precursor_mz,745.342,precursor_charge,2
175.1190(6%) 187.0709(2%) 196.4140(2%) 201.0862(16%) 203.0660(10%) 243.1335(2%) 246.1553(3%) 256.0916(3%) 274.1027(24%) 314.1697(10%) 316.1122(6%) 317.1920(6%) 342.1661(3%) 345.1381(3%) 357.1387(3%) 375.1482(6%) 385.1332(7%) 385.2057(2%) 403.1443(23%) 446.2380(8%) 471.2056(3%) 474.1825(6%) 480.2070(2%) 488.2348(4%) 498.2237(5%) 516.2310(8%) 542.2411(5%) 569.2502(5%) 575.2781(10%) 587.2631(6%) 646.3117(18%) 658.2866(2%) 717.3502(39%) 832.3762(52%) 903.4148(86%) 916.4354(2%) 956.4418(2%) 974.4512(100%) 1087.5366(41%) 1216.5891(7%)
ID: SDAELAADAAEEAAR [0.99]
PTMs: none
Monoisotopic mass: 1488.6692 Da
Bonds covered: 13 of 14
Taxon: Sordaria macrospora
Neutral mass: 1488.669 Da
Peak labels: 175.1190 y_1+; 187.0709 int. DA; 201.0862 int. AE; 203.0660 b_2+; 243.1335 int. EL; 246.1553 y_2+; 256.0916 b_3-H2O+; 274.1027 b_3+; 314.1697 int. AEL; 316.1122 int. DAE; 317.1920 y_3+; 375.1482 a_4+; 385.1332 b_4-H2O+; 385.2057 int. AELA; 403.1443 b_4+; 446.2380 y_4+; 488.2348 a_5+; 498.2237 b_5-H2O+; 516.2310 b_5+; 569.2502 b_6-H2O+; 575.2781 y_5+; 587.2631 b_6+; 646.3117 y_6+; 717.3502 y_7+; 832.3762 y_8+; 903.4148 y_9+; 956.4418 y_10-H2O+; 974.4512 y_10+; 1087.5366 y_11+; 1216.5891 y_12+

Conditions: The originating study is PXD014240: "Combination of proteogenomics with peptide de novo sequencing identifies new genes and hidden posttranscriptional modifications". The specimen is from Sordaria macrospora. Conditions of this sample: strain: R19027 (wild type); genotype: wild type; genome: PRJNA391581; material: mycelium; time: 7 days; medium: BMM liquid medium; method: trypsin digestion, pH 8. The enzyme used for digestion was trypsin.